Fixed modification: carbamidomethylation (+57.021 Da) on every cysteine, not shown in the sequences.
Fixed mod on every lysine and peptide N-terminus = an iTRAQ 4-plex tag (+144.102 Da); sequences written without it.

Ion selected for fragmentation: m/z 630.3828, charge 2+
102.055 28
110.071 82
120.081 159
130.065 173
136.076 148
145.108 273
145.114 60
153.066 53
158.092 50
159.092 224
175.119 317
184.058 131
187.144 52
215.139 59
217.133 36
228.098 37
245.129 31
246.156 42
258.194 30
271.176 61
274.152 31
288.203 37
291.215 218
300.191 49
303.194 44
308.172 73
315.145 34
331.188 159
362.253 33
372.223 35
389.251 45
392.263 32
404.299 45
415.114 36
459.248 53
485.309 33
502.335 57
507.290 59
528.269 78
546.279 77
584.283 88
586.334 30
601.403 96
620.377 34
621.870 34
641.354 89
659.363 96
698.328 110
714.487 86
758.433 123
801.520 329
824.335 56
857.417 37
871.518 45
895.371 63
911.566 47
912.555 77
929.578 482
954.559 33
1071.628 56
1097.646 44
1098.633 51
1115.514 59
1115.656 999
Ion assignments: 175.119 -> y1, 288.203 -> y2, 389.251 -> y3, 502.335 -> y4, 601.403 -> y5, 714.487 -> y6, 801.520 -> y7, 929.578 -> y8, 331.188 -> b1, 459.248 -> b2, 546.279 -> b3, 659.363 -> b4, 758.433 -> b5, 871.518 -> b6, 158.092 -> y1-NH3, 271.176 -> y2-NH3, 372.223 -> y3-NH3, 485.309 -> y4-NH3, 911.566 -> y8-H2O, 912.555 -> y8-NH3, 528.269 -> b3-H2O, 641.354 -> b4-H2O, 954.559 -> b7-H2O, 303.194 -> a1, 621.870 -> precursor-NH3++, 187.144 -> int LT-CO, 215.139 -> int LT, 300.191 -> int SLV, 159.092 -> imm(W), 145.108 -> intact tag
Likeliest peptide: WQSLVLTIR
Match probability: 99%
Alternatives: none found
Precursor mass error: -0.7 ppm | Bonds covered: 8 of 8 | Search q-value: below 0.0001 | Residues the ladder does not order: none

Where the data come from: The analysed material came from Mus musculus. Sample conditions: material: sperm; itraq mix: Cmtm4 knockout and wild type. The proteins had been digested by trypsin. Tandem mass spectra were obtained on Q Exactive.